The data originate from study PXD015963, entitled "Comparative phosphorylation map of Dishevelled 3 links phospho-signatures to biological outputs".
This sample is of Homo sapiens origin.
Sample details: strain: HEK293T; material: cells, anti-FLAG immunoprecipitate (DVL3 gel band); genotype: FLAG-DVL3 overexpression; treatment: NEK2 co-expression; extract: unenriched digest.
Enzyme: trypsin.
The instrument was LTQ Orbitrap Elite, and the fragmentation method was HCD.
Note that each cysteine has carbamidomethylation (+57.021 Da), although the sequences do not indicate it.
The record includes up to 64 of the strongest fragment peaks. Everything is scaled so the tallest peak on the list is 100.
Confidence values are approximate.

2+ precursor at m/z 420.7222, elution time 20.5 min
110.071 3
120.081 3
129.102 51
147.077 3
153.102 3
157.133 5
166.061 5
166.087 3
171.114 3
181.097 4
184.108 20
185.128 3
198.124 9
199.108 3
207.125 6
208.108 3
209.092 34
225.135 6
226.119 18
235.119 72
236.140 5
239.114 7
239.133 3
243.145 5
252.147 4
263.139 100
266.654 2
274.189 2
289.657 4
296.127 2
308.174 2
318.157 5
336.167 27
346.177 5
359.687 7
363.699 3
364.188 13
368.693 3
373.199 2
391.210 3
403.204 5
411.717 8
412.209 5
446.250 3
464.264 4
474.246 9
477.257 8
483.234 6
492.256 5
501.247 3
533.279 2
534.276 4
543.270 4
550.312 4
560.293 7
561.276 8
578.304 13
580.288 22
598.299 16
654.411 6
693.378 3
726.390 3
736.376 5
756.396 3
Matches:
1. NKPHTPF [0.99]
Formula: C39H57N11O10
Theoretical neutral mass: 839.4290 Da
Explained intensity: 65%
Bond coverage: 6 of 6
Order not fixed by the main ion series: none
Assignments:
m/z 166.09: y1
m/z 263.14: y2
m/z 364.19: y3
m/z 501.25: y4
m/z 598.30: y5
m/z 726.39: y6
m/z 363.70: y6 2+
m/z 243.15: b2
m/z 477.26: b4
m/z 239.13: b4 2+
m/z 578.30: b5
m/z 289.66: b5 2+
m/z 346.18: y3-H2O
m/z 483.23: y4-H2O
m/z 580.29: y5-H2O
m/z 225.14: b2-H2O
m/z 226.12: b2-NH3
m/z 560.29: b5-H2O
m/z 561.28: b5-NH3
m/z 550.31: a5
m/z 411.72: parent-H2O 2+
m/z 412.21: parent-NH3 2+
m/z 171.11: TP-CO internal
m/z 181.10: TP-H2O internal
m/z 199.11: TP internal
m/z 207.13: PH-CO internal
m/z 235.12: PH internal
m/z 239.11: HT internal
m/z 318.16: PHT-H2O internal
m/z 336.17: PHT internal
m/z 464.26: KPHT internal
m/z 110.07: imm H
m/z 120.08: imm F